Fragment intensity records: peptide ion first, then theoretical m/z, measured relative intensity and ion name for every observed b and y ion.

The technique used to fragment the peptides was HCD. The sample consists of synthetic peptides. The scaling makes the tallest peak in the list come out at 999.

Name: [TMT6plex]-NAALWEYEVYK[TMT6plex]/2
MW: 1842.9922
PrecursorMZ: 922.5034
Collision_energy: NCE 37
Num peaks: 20
344.2131 440 b1
376.2757 599 y1
415.2502 579 b2
486.2874 999 b3
539.3391 559 y2
599.3714 809 b4
638.4075 310 y3
767.4501 200 y4
785.4507 260 b5
914.4933 519 b6
930.5134 310 y5
1059.5560 230 y6
1077.5566 170 b7
1206.5992 290 b8
1245.6353 280 y7
1305.6677 140 b9
1358.7194 130 y8
1429.7565 80 y9
1468.7310 50 b10
1500.7936 50 y10

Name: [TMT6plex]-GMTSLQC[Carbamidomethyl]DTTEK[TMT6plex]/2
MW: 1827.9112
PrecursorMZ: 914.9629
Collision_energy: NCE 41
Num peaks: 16
287.1917 889 b1
376.2757 949 y1
418.2321 759 b2
505.3183 300 y2
519.2798 669 b3
606.3119 999 b4
707.4137 450 y4
719.3959 410 b5
822.4406 130 y5
847.4545 400 b6
982.4713 190 y6
1007.4852 70 b7
1110.5299 100 y7
1122.5121 330 b8
1223.5598 90 b9
1324.6074 40 b10

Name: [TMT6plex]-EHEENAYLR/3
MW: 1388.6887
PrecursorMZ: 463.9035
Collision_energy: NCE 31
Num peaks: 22
175.1190 340 y1
226.1368 20 y3^2+
248.6395 579 b2^2+
288.2030 220 y2
313.1608 689 b3^2+
359.2128 440 b1
377.6821 470 b4^2+
434.7036 450 b5^2+
447.7194 10 y7^2+
451.2664 410 y3
470.2221 230 b6^2+
496.2717 999 b2
516.2489 40 y8^2+
522.3035 430 y4
551.7538 20 b7^2+
625.3143 180 b3
636.3464 649 y5
754.3569 60 b4
765.3890 410 y6
868.3998 20 b5
894.4316 150 y7
939.4370 20 b6

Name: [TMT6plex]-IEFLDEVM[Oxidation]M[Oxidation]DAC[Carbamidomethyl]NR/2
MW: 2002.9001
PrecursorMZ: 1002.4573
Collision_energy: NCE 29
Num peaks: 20
175.1190 110 y1
343.2543 430 b1
449.1925 40 y3
472.2969 460 b2
520.2296 999 y4
619.3653 270 b3
635.2566 110 y5
732.4493 270 b4
782.2920 40 y6
847.4763 829 b5
976.5189 270 b6
1028.3958 60 y8
1075.5873 290 b7
1157.4384 320 y9
1222.6227 50 b8
1272.4653 150 y10
1385.5494 50 y11
1484.6851 250 b10
1532.6178 60 y12
1661.6604 120 y13

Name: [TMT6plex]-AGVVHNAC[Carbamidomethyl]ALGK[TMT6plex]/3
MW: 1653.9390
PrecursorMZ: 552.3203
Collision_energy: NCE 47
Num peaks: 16
301.2073 70 b1
347.2159 300 b5^2+
358.2288 310 b2
376.2757 110 y1
404.2374 280 b6^2+
433.2972 420 y2
439.7559 120 b7^2+
457.2972 999 b3
519.7712 10 b8^2+
546.3813 180 y3
556.3656 869 b4
617.4184 100 y4
693.4245 40 b5
777.4490 40 y5
848.4861 20 y6
962.5291 10 y7

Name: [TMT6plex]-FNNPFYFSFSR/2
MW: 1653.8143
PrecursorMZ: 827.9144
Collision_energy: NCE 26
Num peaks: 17
175.1190 420 y1
262.1510 90 y2
377.2386 689 b1
409.2194 50 y3
491.2816 390 b2
496.2514 210 y4
605.3245 999 b3
643.3198 190 y5
702.3773 70 b4
806.3832 190 y6
849.4457 460 b5
1012.5090 470 b6
1050.5044 829 y8
1159.5774 310 b7
1246.6094 220 b8
1278.5902 509 y10
1480.7098 180 b10

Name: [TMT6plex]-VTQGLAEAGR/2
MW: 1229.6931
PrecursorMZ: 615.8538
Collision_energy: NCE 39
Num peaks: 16
175.1190 559 y1
232.1404 120 y2
303.1775 929 y3
329.2386 809 b1
430.2863 220 b2
432.2201 80 y4
503.2572 130 y5
558.3448 230 b3
615.3663 819 b4
673.3628 330 y7
728.4504 619 b5
799.4875 539 b6
801.4213 210 y8
902.4690 999 y9
928.5301 609 b7
999.5672 130 b8

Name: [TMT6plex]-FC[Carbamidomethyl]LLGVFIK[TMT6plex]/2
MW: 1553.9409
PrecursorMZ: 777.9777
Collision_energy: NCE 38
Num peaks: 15
376.2757 999 y1
377.2386 500 b1
489.3598 440 y2
537.2693 849 b2
636.4282 749 y3
650.3533 739 b3
763.4374 569 b4
792.5181 819 y5
820.4589 629 b5
905.6022 450 y6
919.5273 509 b6
1018.6862 150 y7
1066.5957 390 b7
1178.7169 250 y8
1179.6798 280 b8

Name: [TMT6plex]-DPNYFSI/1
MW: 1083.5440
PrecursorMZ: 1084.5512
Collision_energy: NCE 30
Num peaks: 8
345.1971 999 b1
442.2499 40 b2
529.2657 10 y4
556.2928 240 b3
719.3562 569 b4
740.3614 250 y6
866.4246 529 b5
953.4566 270 b6

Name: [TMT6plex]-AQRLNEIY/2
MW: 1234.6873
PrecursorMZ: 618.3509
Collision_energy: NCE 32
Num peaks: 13
182.0812 100 y1
295.1652 60 y2
301.2073 60 b1
349.7292 30 b4^2+
406.7506 90 b5^2+
429.2659 50 b2
471.2719 999 b6^2+
527.8140 430 b7^2+
585.3670 20 b3
812.4940 10 b5
935.4945 30 y7
941.5366 70 b6
1054.6206 20 b7

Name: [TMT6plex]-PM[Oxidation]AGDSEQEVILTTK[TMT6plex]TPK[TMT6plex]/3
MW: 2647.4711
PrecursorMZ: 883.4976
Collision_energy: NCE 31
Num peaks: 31
376.2757 90 y1
466.3207 40 y4^2+
473.3285 999 y2
474.2584 20 b2
516.8445 70 y5^2+
545.2955 20 b3
567.3683 150 y6^2+
574.3762 150 y3
623.9104 120 y7^2+
680.4524 70 y8^2+
717.3439 120 b5
729.9866 50 y9^2+
794.5079 20 y10^2+
804.3759 40 b6
858.5372 40 y11^2+
931.6341 80 y4
933.4185 70 b7
966.5745 130 y13^2+
1024.0880 20 y14^2+
1032.6818 110 y5
1038.0583 90 b15^2+
1052.5988 50 y15^2+
1061.4771 30 b8
1088.5823 170 b16^2+
1133.7294 190 y6
1137.1086 10 b17^2+
1190.5197 80 b9
1289.5881 80 b10
1359.8976 60 y8
1402.6721 50 b11
1515.7562 20 b12